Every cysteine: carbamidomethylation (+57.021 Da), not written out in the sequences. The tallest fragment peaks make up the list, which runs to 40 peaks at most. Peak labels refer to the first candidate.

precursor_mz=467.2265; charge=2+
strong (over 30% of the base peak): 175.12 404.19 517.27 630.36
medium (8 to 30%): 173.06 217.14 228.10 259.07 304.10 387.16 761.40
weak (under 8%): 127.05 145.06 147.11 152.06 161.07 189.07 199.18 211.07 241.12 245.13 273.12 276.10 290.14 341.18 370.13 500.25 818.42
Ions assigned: 175.12 y1 | 290.14 y2 | 517.27 y4 | 630.36 y5 | 761.40 y6 | 818.42 y7 | 173.06 b2 | 304.10 b3 | 273.12 y2-17 | 500.25 y4-17 | 145.06 a2 | 276.10 a3 | 161.07 GM-28 internal | 189.07 GM internal | 217.14 MI-28 internal | 245.13 MI internal
Top candidate: DGMIQVDR
Certainty: 0.70
Not ruled out: DMGIQVDR, probability 0.05; something unlisted, probability 0.25
These differ by one swap of neighbours.
Neutral mass: 932.438 Da

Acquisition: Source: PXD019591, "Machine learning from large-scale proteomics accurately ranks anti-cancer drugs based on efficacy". The sample is from Homo sapiens. Recorded for this sample: material: cancer cell line. enzyme=trypsin. Data were collected on Q Exactive Plus.